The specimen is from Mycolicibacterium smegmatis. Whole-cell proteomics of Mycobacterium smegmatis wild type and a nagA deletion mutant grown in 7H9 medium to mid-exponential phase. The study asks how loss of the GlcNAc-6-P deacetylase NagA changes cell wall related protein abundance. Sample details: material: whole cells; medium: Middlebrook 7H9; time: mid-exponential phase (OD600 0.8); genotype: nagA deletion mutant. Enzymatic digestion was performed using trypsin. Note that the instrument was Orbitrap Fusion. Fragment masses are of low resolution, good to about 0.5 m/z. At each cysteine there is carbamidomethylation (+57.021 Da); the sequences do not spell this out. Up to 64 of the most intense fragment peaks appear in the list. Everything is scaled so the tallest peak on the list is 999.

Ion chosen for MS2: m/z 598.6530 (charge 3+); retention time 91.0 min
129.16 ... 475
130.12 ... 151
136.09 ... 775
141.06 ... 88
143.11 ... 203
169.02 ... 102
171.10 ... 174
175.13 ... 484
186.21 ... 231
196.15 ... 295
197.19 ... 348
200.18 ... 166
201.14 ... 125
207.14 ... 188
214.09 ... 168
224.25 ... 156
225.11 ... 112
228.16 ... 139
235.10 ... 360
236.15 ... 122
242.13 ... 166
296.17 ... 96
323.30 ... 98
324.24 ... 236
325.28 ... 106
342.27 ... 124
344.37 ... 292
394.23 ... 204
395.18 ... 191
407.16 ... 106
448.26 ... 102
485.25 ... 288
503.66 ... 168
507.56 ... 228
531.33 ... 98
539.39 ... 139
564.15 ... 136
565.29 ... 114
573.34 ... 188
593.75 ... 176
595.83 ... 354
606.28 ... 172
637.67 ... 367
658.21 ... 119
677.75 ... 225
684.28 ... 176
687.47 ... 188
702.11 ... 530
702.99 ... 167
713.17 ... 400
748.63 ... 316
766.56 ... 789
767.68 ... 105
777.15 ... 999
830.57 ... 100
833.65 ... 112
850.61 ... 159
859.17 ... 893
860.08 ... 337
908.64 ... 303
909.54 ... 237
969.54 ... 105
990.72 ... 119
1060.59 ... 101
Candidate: AGLGAAYLAGFDWGLRR
Estimated confidence: confident
Other candidates: none
Modified residues: none
Formula: C83H124N24O21
Theoretical neutral mass: 1792.9373 Da
Matched intensity: 34%
Backbone bonds with an ion: 10 of 16
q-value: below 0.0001
Source protein: Polyprenol monophosphomannose synthase (ppm1, A0QZ12)
Protein positions: 88-104
Neutral mass: 1792.937 Da
Residues whose order the peaks leave open: A1-G2, G10-D12, W13-R16
Assignments: 175.13 (y1 +R), 687.47 (y5), 344.37 (y5^2+), 503.66 (y8^2+ +GFD), 539.39 (y9^2+ +A), 595.83 (y10^2+ +L), 677.75 (y11^2+ +Y), 713.17 (y12^2+ +A), 748.63 (y13^2+ +A), 777.15 (y14^2+ +G), 833.65 (y15^2+ +L), 129.16 (b2 +AG), 242.13 (b3 +L), 214.09 (a3), 136.09 (imm(Y))